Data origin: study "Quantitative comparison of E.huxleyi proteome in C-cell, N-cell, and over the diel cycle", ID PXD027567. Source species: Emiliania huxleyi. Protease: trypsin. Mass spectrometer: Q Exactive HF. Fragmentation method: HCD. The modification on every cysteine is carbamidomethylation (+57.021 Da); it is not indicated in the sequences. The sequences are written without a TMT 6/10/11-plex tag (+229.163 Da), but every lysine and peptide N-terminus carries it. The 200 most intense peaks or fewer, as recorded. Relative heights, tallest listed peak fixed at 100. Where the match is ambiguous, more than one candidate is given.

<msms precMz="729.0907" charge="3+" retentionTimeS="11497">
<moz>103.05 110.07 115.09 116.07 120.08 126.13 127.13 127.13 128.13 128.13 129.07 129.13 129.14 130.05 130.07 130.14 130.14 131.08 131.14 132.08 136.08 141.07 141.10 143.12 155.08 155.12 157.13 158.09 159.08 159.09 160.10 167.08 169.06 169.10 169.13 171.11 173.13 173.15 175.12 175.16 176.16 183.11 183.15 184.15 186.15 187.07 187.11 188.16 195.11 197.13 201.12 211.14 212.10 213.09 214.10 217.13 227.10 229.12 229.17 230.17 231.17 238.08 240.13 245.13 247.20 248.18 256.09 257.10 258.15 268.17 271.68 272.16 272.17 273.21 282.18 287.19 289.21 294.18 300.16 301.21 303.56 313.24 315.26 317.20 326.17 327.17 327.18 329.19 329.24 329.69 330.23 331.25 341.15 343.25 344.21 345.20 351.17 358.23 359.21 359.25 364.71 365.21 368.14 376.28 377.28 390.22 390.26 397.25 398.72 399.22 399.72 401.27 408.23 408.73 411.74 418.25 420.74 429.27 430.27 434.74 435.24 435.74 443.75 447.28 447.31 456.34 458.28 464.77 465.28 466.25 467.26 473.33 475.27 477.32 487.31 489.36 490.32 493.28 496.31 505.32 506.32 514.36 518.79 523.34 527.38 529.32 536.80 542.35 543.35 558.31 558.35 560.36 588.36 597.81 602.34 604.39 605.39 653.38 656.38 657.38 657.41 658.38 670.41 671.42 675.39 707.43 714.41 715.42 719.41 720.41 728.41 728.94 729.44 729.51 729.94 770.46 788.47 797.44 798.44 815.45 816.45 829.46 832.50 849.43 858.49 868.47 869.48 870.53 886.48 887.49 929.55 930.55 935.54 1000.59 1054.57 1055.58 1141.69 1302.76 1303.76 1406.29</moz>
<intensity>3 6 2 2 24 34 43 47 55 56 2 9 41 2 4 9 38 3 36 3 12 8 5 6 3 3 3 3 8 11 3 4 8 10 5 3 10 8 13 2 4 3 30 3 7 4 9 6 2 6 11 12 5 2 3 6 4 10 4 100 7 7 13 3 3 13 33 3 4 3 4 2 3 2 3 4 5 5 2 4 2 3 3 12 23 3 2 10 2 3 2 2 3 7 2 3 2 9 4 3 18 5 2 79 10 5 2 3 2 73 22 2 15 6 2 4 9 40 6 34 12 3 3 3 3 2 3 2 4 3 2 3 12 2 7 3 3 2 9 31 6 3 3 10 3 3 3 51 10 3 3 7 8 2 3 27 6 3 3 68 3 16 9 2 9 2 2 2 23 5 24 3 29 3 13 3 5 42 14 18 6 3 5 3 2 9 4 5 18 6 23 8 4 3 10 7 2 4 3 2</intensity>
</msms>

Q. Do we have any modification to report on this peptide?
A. No modification to report.

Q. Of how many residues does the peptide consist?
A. Peptide length = 18 residues.

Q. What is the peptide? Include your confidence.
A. GAAIDASAVSLAPLDVEK
Confidence in the match: confident, 99%

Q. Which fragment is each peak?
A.
230.17,intact tag
376.28,y1
657.38,b5
128.13,reporter
128.13,reporter
542.35,b4
127.13,reporter
127.13,reporter
797.44,b7-H2O
129.14,reporter
429.27,b3
130.14,reporter
131.14,reporter
126.13,reporter
505.32,y2
604.39,y3
719.41,y4
929.55,y6
326.17,int PLD
886.48,b8
815.45,b7
658.38,b5 isotope
798.44,b7-H2O isotope
240.13,int SAV-H2O
377.28,y1 isotope
1054.57,b10-H2O
543.35,b4 isotope
129.13,reporter
130.14,reporter
868.47,b8-H2O
358.23,b2
930.55,y6 isotope
487.31,y2-H2O
1055.58,b10-H2O isotope
231.17,intact tag isotope
887.49,b8 isotope
816.45,b7 isotope
430.27,b3 isotope
605.39,y3 isotope
506.32,y2 isotope
832.50,y5
720.41,y4 isotope
294.18,y3-NH3^2
465.28,y6^2
287.19,b1
258.15,int SAV
869.48,b8-H2O isotope
514.36,a4
1000.59,y7
359.25,y1-NH3
282.18,int LAP
401.27,a3
272.16,int SLA
330.23,a2
327.18,int PLD isotope
858.49,a8
300.16,int AID
Probably co-isolated: STGISLFFK (2+), giving b2 418.25, b3 475.27, y2 523.34, b4 588.36, y3 670.41, b5 675.39, b6 788.47, y5 870.53, b7 935.54, y8 1141.69